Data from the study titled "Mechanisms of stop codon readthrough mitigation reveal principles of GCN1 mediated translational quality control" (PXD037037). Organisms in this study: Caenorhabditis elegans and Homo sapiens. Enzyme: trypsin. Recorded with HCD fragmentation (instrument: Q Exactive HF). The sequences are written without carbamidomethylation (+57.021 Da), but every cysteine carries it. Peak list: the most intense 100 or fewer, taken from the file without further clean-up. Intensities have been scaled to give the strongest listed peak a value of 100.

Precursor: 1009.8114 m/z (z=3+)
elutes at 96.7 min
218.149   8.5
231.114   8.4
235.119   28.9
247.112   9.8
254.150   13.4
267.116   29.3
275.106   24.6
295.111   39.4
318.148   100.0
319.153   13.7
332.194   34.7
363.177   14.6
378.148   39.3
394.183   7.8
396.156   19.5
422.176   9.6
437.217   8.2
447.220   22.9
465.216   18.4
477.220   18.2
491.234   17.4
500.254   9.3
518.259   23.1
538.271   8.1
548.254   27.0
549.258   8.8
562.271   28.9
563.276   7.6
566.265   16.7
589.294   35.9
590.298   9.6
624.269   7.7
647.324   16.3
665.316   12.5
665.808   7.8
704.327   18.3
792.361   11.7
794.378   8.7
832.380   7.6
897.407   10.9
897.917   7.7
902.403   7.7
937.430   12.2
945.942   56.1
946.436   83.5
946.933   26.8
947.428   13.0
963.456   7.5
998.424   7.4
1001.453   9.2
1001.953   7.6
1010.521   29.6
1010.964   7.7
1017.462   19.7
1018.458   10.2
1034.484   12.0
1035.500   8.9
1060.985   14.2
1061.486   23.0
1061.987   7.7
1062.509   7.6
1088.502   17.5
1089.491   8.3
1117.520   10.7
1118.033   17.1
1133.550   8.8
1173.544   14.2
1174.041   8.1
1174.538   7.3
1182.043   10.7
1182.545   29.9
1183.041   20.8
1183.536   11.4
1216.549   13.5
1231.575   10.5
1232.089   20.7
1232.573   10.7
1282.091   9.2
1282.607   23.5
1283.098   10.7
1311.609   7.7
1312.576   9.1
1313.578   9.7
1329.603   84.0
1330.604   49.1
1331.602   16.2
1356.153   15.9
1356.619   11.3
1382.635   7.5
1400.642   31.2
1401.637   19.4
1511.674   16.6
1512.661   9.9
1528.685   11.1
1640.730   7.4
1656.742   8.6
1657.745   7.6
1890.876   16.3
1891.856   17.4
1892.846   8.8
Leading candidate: AVM[Oxidation]FTVEITEPHQQAP[Oxidation]GAAANQDAADNAK 75%
Matched peaks: 218.149: y2, 235.119: int. PH, 247.112: int. VM[Oxidation], 254.150: b3-CH4SO, 267.116: int. M[Oxidation]F-CO, 295.111: int. M[Oxidation]F, 318.148: b3, 319.153: b3 M+1, 332.194: y3, 363.177: int. PHQ, 378.148: int. M[Oxidation]FT-H2O, 394.183: int. HQQ, 396.156: int. M[Oxidation]FT, 447.220: y4, 465.216: b4, 491.234: int. PHQQ, 500.254: y5-H2O, 518.259: y5, 538.271: a5, 548.254: b5-H2O, 549.258: b5-H2O M+1, 562.271: int. PHQQA, 563.276: int. PHQQA M+1, 566.265: b5, 589.294: y6, 590.298: y6 M+1, 647.324: b6-H2O, 665.316: y14++, 704.327: y7, 794.378: b7, 832.380: y8, 897.407: y18++, 937.430: y19-NH3++, 945.942: y19++, 946.436: y9, 1001.453: y20-H2O++, 1001.953: y20-H2O++ M+1, 1017.462: y10, 1018.458: y10 M+1, 1060.985: y21++, 1061.486: y21++ M+1, 1061.987: y21++ M+2, 1088.502: y11, 1117.520: y22++, 1173.544: y23-NH3++, 1174.041: y23-NH3++ M+1, 1174.538: y23-NH3++ M+2, 1182.043: y23++, 1216.549: y13, 1231.575: y24++, 1282.091: y25++, 1282.607: b25-NH3++, 1283.098: b25-NH3++ M+1, 1311.609: y14-H2O, 1312.576: y14-NH3, 1313.578: y14-NH3 M+1, 1329.603: y14, 1330.604: y14 M+1, 1331.602: y14 M+2, 1382.635: y15-H2O, 1400.642: y15, 1401.637: y15 M+1, 1511.674: y16-NH3, 1528.685: y16, 1656.742: y17, 1657.745: y17 M+1, 1890.876: y19